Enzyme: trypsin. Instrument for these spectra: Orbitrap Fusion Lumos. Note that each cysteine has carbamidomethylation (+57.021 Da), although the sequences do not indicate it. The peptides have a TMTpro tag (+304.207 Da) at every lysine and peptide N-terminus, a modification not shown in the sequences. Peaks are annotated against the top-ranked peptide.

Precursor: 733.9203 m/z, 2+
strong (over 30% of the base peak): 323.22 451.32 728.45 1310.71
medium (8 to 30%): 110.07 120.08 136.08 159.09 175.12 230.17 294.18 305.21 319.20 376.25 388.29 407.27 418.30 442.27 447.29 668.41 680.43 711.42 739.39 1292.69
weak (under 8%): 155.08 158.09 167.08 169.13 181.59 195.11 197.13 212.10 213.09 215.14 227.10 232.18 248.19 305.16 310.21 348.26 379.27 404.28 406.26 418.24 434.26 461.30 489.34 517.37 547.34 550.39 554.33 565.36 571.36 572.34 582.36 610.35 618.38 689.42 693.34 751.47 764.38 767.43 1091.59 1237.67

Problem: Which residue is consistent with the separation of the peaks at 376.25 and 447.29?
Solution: gap=71.04; residue=alanine (A); residue mass=71.04

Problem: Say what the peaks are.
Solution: 728.45 -> y6, 305.21 -> cleaved tag, 120.08 -> imm F, 739.39 -> b4, 136.08 -> imm Y, 175.12 -> y1, 711.42 -> y6-NH3, 376.25 -> b1, 407.27 -> internal-PPVL, 294.18 -> internal-PPV, 447.29 -> b2, 610.35 -> b3, 348.26 -> a1, 158.09 -> y1-NH3, 310.21 -> internal-PVL, 1091.59 -> y9, 554.33 -> internal-PPVLF, 582.36 -> a3, 418.24 -> y3-NH3, 305.16 -> y2-NH3

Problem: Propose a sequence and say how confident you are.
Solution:
* AAYEPPVLFR: 0.95

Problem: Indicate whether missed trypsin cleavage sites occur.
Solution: None were missed.

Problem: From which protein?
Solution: Biogenesis of lysosome-related organelles complex 1 subunit 4 (Bloc1s4, Q8VED2), residues 192 to 201.

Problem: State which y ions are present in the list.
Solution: y1, y6 and y9.